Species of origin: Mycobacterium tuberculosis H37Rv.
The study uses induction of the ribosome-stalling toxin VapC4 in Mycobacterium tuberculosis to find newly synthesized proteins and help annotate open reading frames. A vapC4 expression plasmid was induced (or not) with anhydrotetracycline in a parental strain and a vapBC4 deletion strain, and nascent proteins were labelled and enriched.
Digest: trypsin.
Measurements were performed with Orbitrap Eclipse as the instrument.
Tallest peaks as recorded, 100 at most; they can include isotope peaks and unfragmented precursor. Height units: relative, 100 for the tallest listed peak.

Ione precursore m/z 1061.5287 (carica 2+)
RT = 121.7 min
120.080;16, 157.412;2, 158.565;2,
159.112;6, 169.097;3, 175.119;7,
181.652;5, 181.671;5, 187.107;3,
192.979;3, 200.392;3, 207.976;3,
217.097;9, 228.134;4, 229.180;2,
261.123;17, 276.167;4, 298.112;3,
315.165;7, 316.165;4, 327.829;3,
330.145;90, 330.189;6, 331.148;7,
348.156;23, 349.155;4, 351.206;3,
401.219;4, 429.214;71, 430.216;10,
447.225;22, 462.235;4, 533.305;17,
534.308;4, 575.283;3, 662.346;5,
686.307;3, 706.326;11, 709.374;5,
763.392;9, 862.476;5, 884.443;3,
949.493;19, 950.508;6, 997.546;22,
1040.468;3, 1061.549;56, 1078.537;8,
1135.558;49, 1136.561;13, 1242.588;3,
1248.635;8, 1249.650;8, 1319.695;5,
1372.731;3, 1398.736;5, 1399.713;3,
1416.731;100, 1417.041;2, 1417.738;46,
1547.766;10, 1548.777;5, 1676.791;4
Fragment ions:
  175.119 y1
  276.167 y2
  533.305 y5
  662.346 y6
  763.392 y7
  949.493 y9
  1078.537 y10
  1135.558 y11
  1248.635 y12
  1416.731 y14
  1547.766 y15
  261.123 b2
  348.156 b3
  447.225 b4
  575.283 b5
  706.326 b6
  1399.713 y14-NH3
  330.145 b3-H2O
  429.214 b4-H2O
  1242.588 b12-H2O
  159.112 SV-CO internal
  169.097 PA internal
  187.107 SV internal
  228.134 VQ internal
  315.165 SVQ internal
  462.235 FSVQ internal
  120.080 immonium F
  331.148 b3-H2O M+1
  430.216 b4-H2O M+1
  534.308 y5 M+1
  1136.561 y11 M+1
  1417.738 y14 M+1
  1548.777 y15 M+1
Possible identities: {"[Acetyl]-AFSVQMPALGESVTEGTVTR": "firm, 99%"}
Mods: acetylation on the N-terminus
Error: +0.8 ppm
Backbone bonds with an ion: 14 of 19
Species: Mycobacterium tuberculosis
Order taken from the database: A1-F2, P7-A8, S12-V13, G16-V18